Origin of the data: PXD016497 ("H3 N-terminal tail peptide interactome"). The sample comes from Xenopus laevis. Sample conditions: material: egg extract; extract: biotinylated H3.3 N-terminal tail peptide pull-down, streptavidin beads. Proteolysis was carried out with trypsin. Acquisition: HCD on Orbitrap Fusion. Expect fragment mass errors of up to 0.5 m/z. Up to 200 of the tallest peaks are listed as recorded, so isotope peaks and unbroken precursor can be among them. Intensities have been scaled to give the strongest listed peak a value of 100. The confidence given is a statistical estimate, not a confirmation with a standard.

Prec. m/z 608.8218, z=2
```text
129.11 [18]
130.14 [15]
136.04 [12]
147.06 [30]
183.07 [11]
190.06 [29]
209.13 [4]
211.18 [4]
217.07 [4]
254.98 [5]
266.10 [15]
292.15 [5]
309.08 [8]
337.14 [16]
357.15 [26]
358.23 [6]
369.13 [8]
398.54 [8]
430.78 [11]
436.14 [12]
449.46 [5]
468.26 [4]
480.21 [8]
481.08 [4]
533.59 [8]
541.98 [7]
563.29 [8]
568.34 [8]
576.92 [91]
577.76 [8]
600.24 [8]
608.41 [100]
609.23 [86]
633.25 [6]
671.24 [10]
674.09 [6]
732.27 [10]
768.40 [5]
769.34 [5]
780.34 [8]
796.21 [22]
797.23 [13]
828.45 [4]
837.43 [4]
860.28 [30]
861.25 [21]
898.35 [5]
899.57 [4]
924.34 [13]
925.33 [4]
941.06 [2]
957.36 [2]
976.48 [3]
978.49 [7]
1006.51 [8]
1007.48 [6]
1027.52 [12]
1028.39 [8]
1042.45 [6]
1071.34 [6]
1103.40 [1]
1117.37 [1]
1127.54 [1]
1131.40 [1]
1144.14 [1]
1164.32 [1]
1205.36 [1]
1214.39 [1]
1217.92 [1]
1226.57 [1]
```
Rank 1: [+42.0106]-M[+15.9949]EASRVQPIK - 99%
Molecular formula: C51H89N15O17S
Cleavages seen: 7 of 9
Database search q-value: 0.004
Source protein: Small ribosomal subunit protein eS28 (rps28.L, A0A974DZW0)
Position in protein: 1-10
Taxon: Xenopus laevis
Precursor neutral mass: 1215.629 Da
Annotation: y1+ +K = 147.06; y3+ +PI = 357.15; y8+ = 898.35; y9+ +E = 1027.52; b1+ +[+42.0106]-M[+15.9949] = 190.06; b5+ = 633.25; b6+ +V = 732.27; b7+ +Q = 860.28; b7++ = 430.78; b8+ +P = 957.36; y1-H2O+ = 129.11; y4-NH3+ = 468.26; a9+ = 1042.45; y3+ M+1 = 358.23; b7+ M+1 = 861.25; y9+ M+1 = 1028.39